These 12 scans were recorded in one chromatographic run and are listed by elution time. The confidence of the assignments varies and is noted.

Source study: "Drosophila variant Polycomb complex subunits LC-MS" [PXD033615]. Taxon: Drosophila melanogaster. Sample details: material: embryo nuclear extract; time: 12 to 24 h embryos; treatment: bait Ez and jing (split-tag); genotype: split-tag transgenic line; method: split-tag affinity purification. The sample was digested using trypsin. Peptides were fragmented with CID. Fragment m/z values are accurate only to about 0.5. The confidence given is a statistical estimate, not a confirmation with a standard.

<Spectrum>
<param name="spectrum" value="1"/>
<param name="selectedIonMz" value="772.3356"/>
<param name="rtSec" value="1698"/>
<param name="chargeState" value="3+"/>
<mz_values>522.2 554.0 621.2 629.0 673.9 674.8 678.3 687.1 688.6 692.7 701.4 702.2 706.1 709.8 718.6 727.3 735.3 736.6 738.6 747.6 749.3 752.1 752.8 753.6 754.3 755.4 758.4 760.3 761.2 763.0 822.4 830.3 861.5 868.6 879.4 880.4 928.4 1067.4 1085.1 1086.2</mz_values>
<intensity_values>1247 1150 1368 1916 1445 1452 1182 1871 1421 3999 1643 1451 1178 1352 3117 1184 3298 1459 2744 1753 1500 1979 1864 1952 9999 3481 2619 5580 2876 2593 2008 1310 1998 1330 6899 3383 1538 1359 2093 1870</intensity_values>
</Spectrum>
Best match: no peptide assigned

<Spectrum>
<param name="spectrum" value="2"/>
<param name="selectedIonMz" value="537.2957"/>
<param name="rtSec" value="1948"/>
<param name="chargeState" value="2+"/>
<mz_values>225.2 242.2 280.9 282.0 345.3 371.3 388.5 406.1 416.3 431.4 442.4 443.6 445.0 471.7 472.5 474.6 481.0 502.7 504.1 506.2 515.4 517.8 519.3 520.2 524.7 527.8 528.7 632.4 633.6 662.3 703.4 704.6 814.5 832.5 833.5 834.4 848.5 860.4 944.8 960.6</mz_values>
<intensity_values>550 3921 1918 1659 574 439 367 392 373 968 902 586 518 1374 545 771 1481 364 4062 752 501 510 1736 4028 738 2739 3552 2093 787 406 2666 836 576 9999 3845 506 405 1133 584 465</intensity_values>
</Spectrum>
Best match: IQEAGTEVVK
Confidence: probable
Precursor error: +0.4 ppm
Explained intensity: 54%
Fragment annotation:
  225.2 b2-NH3
  242.2 b2
  345.3 y3
  371.3 b3
  442.4 b4
  474.6 y4
  481.0 y9++
  528.7 parent-H2O++
  632.4 y6
  633.6 y6 isotope
  703.4 y7
  814.5 y8-H2O
  832.5 y8
  833.5 y8 isotope
  960.6 y9

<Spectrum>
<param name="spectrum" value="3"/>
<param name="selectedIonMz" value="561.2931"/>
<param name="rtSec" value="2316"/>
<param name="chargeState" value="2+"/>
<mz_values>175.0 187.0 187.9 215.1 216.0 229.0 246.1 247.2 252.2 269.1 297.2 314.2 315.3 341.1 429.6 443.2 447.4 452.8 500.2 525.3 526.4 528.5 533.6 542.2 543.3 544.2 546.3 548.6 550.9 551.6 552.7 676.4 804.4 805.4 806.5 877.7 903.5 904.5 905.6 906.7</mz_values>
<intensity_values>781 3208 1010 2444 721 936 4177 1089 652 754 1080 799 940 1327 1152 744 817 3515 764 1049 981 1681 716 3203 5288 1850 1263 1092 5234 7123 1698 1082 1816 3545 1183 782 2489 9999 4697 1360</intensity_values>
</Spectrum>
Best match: unassigned

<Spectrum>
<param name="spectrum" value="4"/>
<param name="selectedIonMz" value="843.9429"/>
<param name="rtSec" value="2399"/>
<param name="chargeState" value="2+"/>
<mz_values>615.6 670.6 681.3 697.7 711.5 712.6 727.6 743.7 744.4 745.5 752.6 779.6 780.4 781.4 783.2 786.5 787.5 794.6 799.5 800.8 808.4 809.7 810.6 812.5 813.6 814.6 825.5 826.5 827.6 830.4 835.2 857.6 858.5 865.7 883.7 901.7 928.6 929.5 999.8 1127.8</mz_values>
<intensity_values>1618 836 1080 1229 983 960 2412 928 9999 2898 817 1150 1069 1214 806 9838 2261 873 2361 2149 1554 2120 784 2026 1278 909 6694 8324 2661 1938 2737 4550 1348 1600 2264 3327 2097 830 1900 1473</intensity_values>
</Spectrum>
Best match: ASTSAAAGAAAAPGASSLVR
Confidence: probable
Precursor error: +0.9 ppm
Explained intensity: 37%
Fragment annotation:
  786.5 y8
  787.5 y8 isotope
  812.5 b11-H2O
  813.6 b11-H2O isotope
  830.4 b11
  835.2 parent-H2O++
  857.6 y9
  858.5 y9 isotope
  901.7 b12
  928.6 y10
  929.5 y10 isotope
  999.8 y11
  1127.8 y13

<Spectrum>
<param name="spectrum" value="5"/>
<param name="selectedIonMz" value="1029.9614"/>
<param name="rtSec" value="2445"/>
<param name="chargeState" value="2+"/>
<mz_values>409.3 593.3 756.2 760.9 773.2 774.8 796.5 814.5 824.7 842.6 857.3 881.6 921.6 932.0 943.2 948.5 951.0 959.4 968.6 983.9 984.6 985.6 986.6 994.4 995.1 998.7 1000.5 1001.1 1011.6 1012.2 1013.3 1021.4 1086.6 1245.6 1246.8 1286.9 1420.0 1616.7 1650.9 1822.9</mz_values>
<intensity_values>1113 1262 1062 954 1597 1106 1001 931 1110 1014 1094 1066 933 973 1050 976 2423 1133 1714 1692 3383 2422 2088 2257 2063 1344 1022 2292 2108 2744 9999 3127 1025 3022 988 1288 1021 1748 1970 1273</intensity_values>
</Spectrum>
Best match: unknown

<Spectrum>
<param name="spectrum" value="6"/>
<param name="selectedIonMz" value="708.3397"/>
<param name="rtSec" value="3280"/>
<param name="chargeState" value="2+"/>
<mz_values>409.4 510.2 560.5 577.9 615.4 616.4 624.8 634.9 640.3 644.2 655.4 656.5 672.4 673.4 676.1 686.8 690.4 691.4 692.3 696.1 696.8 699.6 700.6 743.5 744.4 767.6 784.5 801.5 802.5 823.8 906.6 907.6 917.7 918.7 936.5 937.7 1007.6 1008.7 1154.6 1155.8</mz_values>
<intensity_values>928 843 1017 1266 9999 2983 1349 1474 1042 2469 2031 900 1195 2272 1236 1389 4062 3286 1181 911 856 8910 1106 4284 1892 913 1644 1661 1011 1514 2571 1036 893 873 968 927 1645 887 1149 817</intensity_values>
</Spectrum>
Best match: FNFTYQPAGSGAR
Confidence: secure
Precursor error: +1.3 ppm
Explained intensity: 64%
Fragment annotation:
  409.4 b3
  510.2 b4
  577.9 y11++
  615.4 y7
  616.4 y7 isotope
  634.9 y12++
  655.4 b5-H2O
  673.4 b5
  699.6 parent-H2O++
  743.5 y8
  744.4 y8 isotope
  784.5 b6-NH3
  801.5 b6
  802.5 b6 isotope
  906.6 y9
  907.6 y9 isotope
  1007.6 y10
  1008.7 y10 isotope
  1154.6 y11
  1155.8 y11 isotope

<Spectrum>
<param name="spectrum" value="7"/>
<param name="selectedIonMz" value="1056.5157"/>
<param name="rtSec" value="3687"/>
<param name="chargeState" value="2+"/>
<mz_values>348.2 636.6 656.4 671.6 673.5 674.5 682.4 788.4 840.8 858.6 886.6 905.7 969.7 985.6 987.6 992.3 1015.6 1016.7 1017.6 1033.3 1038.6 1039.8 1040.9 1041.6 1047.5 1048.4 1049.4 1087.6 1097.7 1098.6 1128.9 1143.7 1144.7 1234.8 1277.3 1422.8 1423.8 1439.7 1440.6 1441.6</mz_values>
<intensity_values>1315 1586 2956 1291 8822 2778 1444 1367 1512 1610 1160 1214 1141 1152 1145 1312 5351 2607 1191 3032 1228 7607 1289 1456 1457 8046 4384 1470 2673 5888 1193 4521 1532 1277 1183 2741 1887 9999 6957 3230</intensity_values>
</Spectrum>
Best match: RSNSLDNVEQPSNWVNPR
Confidence: probable
Precursor error: +1.1 ppm
Explained intensity: 51%
Fragment annotation:
  656.4 b6-NH3
  671.6 y5
  673.5 b6
  674.5 b6 isotope
  858.6 a8
  886.6 b8
  987.6 a9
  1015.6 b9
  1016.7 b9 isotope
  1047.5 parent-H2O++
  1097.7 y9
  1143.7 b10
  1144.7 b10 isotope
  1422.8 y12-NH3
  1439.7 y12
  1440.6 y12 isotope

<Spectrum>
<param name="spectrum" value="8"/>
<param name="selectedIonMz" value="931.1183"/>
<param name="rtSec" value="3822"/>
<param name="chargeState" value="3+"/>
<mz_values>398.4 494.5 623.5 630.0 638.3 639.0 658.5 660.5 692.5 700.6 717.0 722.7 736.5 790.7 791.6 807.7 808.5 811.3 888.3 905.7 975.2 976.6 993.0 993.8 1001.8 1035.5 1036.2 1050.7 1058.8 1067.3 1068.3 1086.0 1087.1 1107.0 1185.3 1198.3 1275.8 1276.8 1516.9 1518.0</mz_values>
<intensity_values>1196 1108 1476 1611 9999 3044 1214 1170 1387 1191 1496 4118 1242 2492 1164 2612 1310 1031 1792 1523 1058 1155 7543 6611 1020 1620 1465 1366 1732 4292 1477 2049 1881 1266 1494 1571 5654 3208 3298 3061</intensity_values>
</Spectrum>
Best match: LANVDFFPNGPSTGVPGADNVVEATM[Oxidation]R
Confidence: probable
Precursor error: +1.7 ppm
Explained intensity: 42%
Fragment annotation:
  398.4 b4
  494.5 y4
  623.5 y5
  660.5 b6
  700.6 b14-H2O++
  722.7 y6
  807.7 b16++ or b7
  993.0 y20++
  1035.5 b21++
  1050.7 y9
  1185.3 b24++
  1275.8 y12
  1276.8 y12 isotope
  1516.9 b15
  1518.0 b15 isotope

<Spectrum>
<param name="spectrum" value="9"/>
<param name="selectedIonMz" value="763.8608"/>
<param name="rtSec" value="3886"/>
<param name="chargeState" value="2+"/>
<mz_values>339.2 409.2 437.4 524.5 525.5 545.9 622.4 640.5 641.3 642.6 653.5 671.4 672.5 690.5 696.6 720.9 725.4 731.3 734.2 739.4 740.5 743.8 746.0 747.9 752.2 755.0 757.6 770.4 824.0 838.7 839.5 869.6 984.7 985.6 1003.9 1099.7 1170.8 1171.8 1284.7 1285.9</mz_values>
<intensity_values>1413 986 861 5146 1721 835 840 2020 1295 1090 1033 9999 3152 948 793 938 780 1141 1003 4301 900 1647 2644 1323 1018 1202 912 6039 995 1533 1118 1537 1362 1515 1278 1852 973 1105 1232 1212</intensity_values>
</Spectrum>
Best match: DLNADDIVFSFDR
Confidence: favoured
Fragment annotation:
  437.4 y3
  524.5 y4
  525.5 y4 isotope
  653.5 y5-H2O
  671.4 y5
  672.5 y5 isotope
  739.4 b7-H2O
  740.5 b7-H2O isotope
  755.0 parent-H2O++
  757.6 b7
  770.4 y6
  985.6 b9-H2O

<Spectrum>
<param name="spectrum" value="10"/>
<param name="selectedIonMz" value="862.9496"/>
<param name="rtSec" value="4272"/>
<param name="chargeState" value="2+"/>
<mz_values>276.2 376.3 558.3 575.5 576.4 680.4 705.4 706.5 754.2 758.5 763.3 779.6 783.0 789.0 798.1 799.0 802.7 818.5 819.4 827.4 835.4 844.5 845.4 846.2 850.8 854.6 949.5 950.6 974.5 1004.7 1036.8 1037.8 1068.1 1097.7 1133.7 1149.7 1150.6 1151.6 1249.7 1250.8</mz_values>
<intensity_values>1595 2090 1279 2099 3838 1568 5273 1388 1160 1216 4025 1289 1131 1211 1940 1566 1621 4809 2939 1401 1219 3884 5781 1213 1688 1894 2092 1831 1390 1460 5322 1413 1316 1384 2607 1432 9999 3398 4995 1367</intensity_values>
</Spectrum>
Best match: ISFQVNSMLESITQK
Confidence: secure
Precursor error: +1.8 ppm
Explained intensity: 61%
Fragment annotation:
  376.3 y3
  558.3 b5-NH3
  575.5 b5
  576.4 y5
  680.4 y12-H2O++
  705.4 y6
  706.5 y6 isotope
  758.5 b7-H2O
  763.3 y13++
  818.5 y7
  819.4 y7 isotope
  949.5 y8
  1036.8 y9
  1037.8 y9 isotope
  1149.7 b10
  1150.6 y10
  1151.6 y10 isotope
  1249.7 y11
  1250.8 y11 isotope

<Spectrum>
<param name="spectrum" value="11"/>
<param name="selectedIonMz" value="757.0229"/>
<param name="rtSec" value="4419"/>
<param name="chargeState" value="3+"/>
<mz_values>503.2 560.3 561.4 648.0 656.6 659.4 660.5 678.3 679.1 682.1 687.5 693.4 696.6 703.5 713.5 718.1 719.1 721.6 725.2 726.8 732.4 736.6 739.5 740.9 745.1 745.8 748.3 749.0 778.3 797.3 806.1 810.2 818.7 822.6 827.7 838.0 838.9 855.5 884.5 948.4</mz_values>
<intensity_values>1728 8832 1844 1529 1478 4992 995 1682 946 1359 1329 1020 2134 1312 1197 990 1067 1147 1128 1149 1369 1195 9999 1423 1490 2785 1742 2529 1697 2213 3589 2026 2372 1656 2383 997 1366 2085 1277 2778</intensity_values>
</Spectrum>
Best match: AASPTLSDSGSNSSGSGGGSGSVKSK
Confidence: uncertain
Fragment annotation:
  732.4 b17++ or y8-NH3
  806.1 y9

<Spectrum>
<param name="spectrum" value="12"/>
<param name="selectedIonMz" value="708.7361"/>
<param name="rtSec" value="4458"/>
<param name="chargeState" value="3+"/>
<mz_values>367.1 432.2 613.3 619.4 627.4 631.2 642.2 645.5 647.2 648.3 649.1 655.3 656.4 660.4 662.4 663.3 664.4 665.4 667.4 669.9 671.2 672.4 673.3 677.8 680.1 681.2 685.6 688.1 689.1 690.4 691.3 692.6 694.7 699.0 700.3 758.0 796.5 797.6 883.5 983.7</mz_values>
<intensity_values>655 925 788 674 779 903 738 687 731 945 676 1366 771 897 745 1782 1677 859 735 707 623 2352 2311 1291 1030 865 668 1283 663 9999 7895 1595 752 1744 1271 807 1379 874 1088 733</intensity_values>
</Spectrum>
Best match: QELLLSTVEEVSPVVGIVGR
Confidence: uncertain
Fragment annotation:
  667.4 b6-NH3
  796.5 y8
  797.6 y8 isotope
  883.5 y9